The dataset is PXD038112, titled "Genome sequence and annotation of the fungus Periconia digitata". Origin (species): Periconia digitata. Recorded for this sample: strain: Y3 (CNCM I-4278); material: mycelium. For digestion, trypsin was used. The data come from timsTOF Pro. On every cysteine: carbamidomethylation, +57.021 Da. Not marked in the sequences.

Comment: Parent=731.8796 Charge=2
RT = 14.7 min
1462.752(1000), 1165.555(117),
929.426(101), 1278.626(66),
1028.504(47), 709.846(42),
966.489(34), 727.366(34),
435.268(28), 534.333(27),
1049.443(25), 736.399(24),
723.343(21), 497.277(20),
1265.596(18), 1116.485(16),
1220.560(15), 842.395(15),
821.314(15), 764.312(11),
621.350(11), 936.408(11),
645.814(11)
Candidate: AIIHVSDTEPPQR (99%)
Chemical formula: C63H103N19O21
Monoisotopic mass: 1461.7576 Da
Error: -8.8 ppm
Matched intensity: 89%
Bond coverage: 7 of 12
Protein match: Cysteine protease (PDIGIT_LOCUS12074, A0A9W4URC1)
Position in protein: 395-407
Organism: Periconia digitata
Neutral mass: 1461.745 Da
Assigned peaks: 435.268 = b4 | 497.277 = y4 | 534.333 = b5 | 727.366 = y6 | 736.399 = b7 | 842.395 = y7 | 929.426 = y8 | 966.489 = b9 | 1028.504 = y9 | 1165.555 = y10 | 1278.626 = y11 | 1462.752 = precursor